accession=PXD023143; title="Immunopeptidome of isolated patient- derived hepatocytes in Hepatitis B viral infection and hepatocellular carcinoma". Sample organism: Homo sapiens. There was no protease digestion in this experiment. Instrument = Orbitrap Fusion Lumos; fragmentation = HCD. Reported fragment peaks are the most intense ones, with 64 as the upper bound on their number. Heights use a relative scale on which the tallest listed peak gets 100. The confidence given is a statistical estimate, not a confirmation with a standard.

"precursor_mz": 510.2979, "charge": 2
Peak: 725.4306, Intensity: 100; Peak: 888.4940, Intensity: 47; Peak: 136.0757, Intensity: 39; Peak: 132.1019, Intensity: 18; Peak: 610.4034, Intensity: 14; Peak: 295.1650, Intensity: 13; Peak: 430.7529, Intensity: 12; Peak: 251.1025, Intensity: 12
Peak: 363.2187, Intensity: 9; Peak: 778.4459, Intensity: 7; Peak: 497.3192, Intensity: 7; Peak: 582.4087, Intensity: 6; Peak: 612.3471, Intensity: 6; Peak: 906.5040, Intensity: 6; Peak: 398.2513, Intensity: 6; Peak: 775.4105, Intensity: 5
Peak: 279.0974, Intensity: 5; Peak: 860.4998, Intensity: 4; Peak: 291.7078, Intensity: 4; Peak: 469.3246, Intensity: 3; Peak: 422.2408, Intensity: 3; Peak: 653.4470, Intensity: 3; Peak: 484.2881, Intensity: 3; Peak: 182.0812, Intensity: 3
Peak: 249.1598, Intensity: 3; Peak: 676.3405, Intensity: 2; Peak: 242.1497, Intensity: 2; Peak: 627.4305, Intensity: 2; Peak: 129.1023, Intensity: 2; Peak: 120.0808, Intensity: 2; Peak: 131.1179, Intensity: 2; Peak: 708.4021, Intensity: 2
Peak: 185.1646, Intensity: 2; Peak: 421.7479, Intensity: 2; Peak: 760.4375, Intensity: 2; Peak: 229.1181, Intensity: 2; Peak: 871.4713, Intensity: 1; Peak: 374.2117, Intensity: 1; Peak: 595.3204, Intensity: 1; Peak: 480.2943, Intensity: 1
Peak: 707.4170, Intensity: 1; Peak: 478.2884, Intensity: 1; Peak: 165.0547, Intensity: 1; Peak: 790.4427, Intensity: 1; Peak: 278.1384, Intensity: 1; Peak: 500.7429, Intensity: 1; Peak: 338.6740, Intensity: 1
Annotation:
mz,ion
132.10,y(1)
136.08,immonium Y
229.12,ID internal
242.15,b(2)
251.10,DY-CO internal
279.10,DY internal
295.17,y(2)
363.22,b(6)²⁺
398.25,b(3)
469.32,a(4)
480.29,b(4)-NH3
484.29,RVID internal
497.32,b(4)
582.41,a(5)
610.40,b(5)
707.42,b(6)-H2O
708.40,b(6)-NH3
725.43,b(6)
760.44,y(6)-H2O
778.45,y(6)
860.50,a(7)
871.47,b(7)-NH3
888.49,b(7)
906.50,y(7)
Ranked matches:
1. LQRVIDYI, very strong
PTMs: none
Molecular formula: C47H78N12O13
Theoretical neutral mass: 1018.5811 Da
Error: +0.1 ppm
Share of listed intensity explained: 83%
Bonds covered: 7 of 7
Organism: Homo sapiens